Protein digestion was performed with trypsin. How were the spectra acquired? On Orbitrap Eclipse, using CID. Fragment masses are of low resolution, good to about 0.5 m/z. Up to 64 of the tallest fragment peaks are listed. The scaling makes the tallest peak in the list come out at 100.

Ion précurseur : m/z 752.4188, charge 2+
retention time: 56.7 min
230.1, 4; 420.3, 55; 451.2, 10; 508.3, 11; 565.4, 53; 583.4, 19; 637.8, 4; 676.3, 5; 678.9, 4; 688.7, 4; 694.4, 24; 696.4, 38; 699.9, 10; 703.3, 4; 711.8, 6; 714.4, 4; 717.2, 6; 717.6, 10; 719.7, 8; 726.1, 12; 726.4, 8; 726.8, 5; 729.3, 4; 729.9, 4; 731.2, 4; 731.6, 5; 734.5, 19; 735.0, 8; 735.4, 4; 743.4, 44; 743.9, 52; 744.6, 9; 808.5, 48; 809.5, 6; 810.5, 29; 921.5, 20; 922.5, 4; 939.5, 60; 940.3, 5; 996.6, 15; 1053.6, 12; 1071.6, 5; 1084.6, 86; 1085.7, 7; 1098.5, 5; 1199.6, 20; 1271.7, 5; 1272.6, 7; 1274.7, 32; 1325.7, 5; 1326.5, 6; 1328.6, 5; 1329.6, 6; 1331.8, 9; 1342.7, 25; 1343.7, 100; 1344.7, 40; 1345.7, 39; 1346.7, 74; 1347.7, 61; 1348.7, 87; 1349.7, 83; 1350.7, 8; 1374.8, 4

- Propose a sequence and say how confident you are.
  (tmtpro)-DYLNEGGK(tmtpro)
Confidence in the match: very strong

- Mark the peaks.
  b1 420.3
y1 451.2
y2 508.3
y3 565.4
b2 583.4
y4-H2O 676.3
y4 694.4
b3 696.4
precursor-H2O++ 743.4
y5 808.5
y5 isotope 809.5
b4 810.5
y6 921.5
b5 939.5
b5 isotope 940.3
b6 996.6
b7 1053.6
y7 1084.6
y7 isotope 1085.7

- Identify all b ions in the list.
  b1, b2, b3, b4, b5, b6 and b7.

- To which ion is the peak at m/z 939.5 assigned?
  The ion b5 gives the peak at m/z 939.5; it corresponds to the first 5 residues (DYLNE), charge 1+.

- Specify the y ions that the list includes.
  y1, y2, y3, y4, y5, y6 and y7.

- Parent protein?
  Zinc carboxypeptidase (KY5_1872c, A0A291Q522), residues 634 to 641.